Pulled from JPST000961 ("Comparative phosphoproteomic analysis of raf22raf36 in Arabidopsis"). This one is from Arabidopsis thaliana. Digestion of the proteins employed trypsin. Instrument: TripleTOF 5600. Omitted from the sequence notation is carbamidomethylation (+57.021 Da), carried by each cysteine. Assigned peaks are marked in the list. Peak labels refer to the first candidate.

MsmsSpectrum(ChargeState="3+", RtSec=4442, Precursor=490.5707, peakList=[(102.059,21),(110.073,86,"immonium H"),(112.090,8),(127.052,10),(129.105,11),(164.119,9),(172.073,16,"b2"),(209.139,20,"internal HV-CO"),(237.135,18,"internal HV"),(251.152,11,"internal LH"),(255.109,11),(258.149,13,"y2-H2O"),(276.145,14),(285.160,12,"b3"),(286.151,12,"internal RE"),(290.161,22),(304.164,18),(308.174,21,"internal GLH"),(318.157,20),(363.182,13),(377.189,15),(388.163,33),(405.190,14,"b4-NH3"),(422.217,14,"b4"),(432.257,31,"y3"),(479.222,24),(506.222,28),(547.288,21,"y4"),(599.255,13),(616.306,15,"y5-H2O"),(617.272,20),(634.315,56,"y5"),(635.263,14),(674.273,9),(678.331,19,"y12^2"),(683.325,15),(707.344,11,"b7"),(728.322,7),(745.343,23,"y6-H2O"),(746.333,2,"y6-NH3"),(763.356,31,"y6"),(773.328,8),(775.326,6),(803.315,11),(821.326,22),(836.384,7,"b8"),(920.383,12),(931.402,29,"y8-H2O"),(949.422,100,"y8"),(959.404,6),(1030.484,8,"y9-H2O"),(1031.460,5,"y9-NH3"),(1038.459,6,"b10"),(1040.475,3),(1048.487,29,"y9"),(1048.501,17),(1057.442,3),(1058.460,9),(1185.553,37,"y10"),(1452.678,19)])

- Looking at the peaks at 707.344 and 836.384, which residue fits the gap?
  Observed difference: 129.040. Matching residue: glutamate (E). Residue mass: 129.043.

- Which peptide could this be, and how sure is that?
  NGLHVGEESDREK 99%

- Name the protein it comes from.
  CCG-binding protein 1 (MEE14, Q9XIM0), residues 136 to 148 (other genes whose proteins hold it: 2).

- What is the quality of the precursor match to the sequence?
  The computed m/z is 490.5708; the error is therefore -0.2 ppm.